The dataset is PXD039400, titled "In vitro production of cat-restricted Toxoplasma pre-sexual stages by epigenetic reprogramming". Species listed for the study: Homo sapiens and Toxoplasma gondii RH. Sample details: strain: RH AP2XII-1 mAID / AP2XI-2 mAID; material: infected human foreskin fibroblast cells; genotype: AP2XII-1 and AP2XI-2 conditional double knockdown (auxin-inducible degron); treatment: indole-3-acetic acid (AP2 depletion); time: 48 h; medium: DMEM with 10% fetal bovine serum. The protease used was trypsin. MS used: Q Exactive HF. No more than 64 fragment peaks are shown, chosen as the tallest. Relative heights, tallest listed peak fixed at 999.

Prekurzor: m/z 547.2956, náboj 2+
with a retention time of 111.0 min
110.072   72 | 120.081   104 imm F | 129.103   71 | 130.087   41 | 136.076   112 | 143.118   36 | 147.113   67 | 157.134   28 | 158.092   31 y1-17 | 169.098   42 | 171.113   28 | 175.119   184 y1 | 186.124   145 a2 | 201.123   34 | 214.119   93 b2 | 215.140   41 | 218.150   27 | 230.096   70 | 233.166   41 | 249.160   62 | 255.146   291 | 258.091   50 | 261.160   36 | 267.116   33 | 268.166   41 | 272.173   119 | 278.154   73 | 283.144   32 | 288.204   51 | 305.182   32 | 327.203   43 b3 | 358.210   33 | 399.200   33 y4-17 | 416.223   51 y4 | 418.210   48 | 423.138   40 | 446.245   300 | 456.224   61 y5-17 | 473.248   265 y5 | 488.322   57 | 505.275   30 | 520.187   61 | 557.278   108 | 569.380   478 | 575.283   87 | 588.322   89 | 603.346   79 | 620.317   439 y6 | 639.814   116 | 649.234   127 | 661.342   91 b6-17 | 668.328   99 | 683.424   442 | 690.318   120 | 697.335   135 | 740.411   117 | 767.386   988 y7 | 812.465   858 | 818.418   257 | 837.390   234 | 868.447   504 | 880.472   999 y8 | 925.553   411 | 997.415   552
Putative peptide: NVIFFGPSGR
Confidence: 99%
Theoretical neutral mass: 1092.5716 Da; Share of listed intensity explained: 34%; Bond coverage: 6 of 9; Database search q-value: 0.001; Order not fixed by the main ion series: N1-V2, P7-G9